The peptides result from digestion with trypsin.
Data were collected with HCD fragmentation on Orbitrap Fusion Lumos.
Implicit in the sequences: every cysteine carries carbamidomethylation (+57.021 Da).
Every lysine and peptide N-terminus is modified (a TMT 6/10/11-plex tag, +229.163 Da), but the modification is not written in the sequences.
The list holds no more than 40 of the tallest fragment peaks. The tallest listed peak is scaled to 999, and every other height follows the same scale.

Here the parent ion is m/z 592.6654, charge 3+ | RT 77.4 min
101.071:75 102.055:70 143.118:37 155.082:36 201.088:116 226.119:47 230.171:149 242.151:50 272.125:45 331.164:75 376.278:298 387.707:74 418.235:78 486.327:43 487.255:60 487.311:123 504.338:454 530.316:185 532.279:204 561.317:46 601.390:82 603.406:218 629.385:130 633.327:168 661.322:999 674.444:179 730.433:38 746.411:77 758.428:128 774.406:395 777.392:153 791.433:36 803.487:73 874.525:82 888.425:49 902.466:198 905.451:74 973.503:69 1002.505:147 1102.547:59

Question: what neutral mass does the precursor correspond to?
Evaluating 3 × (m/z − 1.00728) gives 1774.974 Da.

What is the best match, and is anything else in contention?
GMNELQAEAVQK
Assignment confidence: near certain

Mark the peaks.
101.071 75 immonium Q
102.055 70 immonium E
143.118 37 unknown
155.082 36 unknown
201.088 116 internal-AE
226.119 47 unknown
230.171 149 cleaved tag
242.151 50 internal-LQ
272.125 45 internal-AEA
331.164 75 unknown
376.278 298 y1
387.707 74 unknown
418.235 78 b2
486.327 43 y2-18
487.255 60 unknown
487.311 123 y2-17
504.338 454 y2
530.316 185 unknown
532.279 204 b3
561.317 46 unknown
601.390 82 unknown
603.406 218 y3
629.385 130 unknown
633.327 168 a4
661.322 999 b4
674.444 179 y4
730.433 38 unknown
746.411 77 a5
758.428 128 unknown
774.406 395 b5
777.392 153 unknown
791.433 36 unknown
803.487 73 y5
874.525 82 y6
888.425 49 unknown
902.466 198 b6
905.451 74 unknown
973.503 69 b7
1002.505 147 unknown
1102.547 59 b8

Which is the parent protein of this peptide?
Cytochrome bd ubiquinol oxidase subunit I (Dhaf_1310, B8G248), residues 302 to 313.

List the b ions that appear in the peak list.
b2, b3, b4, b5, b6, b7 and b8.